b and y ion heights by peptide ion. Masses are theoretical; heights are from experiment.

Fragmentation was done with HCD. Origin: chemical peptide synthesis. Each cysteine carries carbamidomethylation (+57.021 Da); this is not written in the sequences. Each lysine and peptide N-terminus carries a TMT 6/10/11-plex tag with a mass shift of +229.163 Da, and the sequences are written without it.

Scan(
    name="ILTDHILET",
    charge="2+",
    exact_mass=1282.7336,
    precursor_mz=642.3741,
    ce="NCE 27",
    mz_values=[249.11,362.19,405.24,461.78,518.32,582.84,612.34,672.41,809.47,922.56,1035.64],
    intensity_values=[0.020,0.030,1.000,0.800,0.540,0.800,0.010,0.150,0.210,0.090,0.010],
    ann=["y2","y3","b5^2","b6^2","b7^2","b8^2","y5","b4","b5","b6","b7"]
)

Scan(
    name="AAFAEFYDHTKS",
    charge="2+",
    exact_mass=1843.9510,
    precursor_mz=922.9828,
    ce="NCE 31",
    mz_values=[301.21,372.24,463.31,519.31,564.36,590.35,691.83,701.41,719.39,772.88,816.44,866.46,870.46,979.50,1029.52,1126.57,1144.55,1255.62,1281.61,1326.65,1382.66,1473.72,1544.76],
    intensity_values=[0.430,0.390,0.290,0.430,0.350,0.310,0.030,1.000,0.430,0.060,0.210,0.350,0.550,0.230,0.150,0.200,0.650,0.120,0.130,0.180,0.050,0.100,0.120],
    ann=["b1","b2","y2","b3","y3","b4","b10^2","y4","b5","y11^2","y5","b6","b11^2","y6","b7","y7","b8","y8","b9","y9","b10","y10","y11"]
)

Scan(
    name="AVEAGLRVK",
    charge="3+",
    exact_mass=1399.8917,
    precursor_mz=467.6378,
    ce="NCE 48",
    mz_values=[301.21,376.28,400.28,401.28,436.80,463.78,475.34,501.32,529.32,550.85,600.36,657.38,770.46,872.59,1001.63],
    intensity_values=[0.900,0.940,0.750,0.140,0.160,0.040,0.600,0.230,1.000,0.100,0.330,0.660,0.110,0.040,0.060],
    ann=["b1","y1","b2","y5^2","y6^2","b7^2","y2","y7^2","b3","y8^2","b4","b5","b6","y6","y7"]
)